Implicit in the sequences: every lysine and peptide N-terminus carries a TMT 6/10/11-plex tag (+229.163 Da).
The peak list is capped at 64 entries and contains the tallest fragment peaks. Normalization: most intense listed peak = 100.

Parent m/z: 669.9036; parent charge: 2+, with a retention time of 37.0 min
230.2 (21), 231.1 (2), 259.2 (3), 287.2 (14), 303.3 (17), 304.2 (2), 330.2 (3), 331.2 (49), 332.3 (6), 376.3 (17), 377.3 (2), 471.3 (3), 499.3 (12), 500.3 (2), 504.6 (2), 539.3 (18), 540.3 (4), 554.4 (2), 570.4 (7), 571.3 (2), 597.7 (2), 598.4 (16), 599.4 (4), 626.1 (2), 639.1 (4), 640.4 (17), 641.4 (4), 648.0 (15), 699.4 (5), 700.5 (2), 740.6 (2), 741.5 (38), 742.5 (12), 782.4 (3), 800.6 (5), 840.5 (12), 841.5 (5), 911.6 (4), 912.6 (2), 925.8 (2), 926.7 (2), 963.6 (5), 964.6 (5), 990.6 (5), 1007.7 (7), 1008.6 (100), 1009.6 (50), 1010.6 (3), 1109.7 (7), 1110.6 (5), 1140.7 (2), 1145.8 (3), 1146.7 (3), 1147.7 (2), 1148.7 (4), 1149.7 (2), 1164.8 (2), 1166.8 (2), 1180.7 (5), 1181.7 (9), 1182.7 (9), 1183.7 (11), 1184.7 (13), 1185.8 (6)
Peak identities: y1 (376.3), y2 (539.3), y3 (640.4), y4 (741.5), y5 (840.5), y6 (911.6), y7 (1008.6), b1 (331.2), b3 (499.3), b4 (598.4), b5 (699.4), b6 (800.6), b7 (963.6), y7-H2O (990.6), b6-H2O (782.4), a1 (303.3), a3 (471.3), a4 (570.4), y1 iso1 (377.3), b3 iso1 (500.3), y2 iso1 (540.3), b4 iso1 (599.4), y3 iso1 (641.4), b5 iso1 (700.5), y4 iso1 (742.5), y5 iso1 (841.5), y6 iso1 (912.6), y7 iso1 (1009.6)
Ranking:
1. TPAVTTYK (confident, 99%)
Modified residues: only the fixed ones | Elemental formula: C56[13C]8H105N11[15N]2O17 | Monoisotopic mass: 1337.7960 Da | Intensity explained: 69% | Bonds covered: 7 of 7 | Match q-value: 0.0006 | Protein: Immunoglobulin G-binding protein G (spg, P06654) | Residues: 293-300 | Species: Streptococcus sp. | Observed mass: 1337.793 Da | Peptide ends: one end was not made by the enzyme

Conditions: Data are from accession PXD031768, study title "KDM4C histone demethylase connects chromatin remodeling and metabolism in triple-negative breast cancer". The origin of the sample is Homo sapiens. Peptides were generated by digestion with trypsin. MS/MS on LTQ Orbitrap Velos, fragmentation by CID. Fragments were measured at unit resolution, so match them within 0.5 m/z.